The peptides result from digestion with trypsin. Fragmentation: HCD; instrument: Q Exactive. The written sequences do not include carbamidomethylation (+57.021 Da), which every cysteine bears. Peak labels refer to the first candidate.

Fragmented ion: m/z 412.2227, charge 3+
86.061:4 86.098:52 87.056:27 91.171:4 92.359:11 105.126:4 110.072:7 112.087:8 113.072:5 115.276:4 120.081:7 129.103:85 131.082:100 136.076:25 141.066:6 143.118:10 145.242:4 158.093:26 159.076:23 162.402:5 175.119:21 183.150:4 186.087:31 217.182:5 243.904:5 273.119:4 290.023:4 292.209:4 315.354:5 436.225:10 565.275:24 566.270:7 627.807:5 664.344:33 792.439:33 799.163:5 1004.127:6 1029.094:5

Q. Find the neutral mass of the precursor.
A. Evaluating 3 × (m/z − 1.00728) gives 1233.646 Da.

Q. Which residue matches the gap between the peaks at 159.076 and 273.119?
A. Spacing 114.043 -> asparagine (N), residue mass 114.043.

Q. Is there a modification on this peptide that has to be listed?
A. No, nothing to report.

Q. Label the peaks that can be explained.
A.
87.06 imm. N
112.09 imm. R-NH3
120.08 imm. F
131.08 a2
141.07 b2-H2O
158.09 y1-NH3
159.08 b2
175.12 y1
186.09 int AN
273.12 b3
436.23 y3
565.28 y4
664.34 y5
792.44 y6

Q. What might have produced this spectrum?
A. SANAVKVENFR
Match confidence: firm

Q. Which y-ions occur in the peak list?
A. y1, y3, y4, y5 and y6.

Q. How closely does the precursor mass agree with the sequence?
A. -0.3 ppm, based on a calculated m/z of 412.2228.

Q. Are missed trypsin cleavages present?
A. Yes, 1: after K6.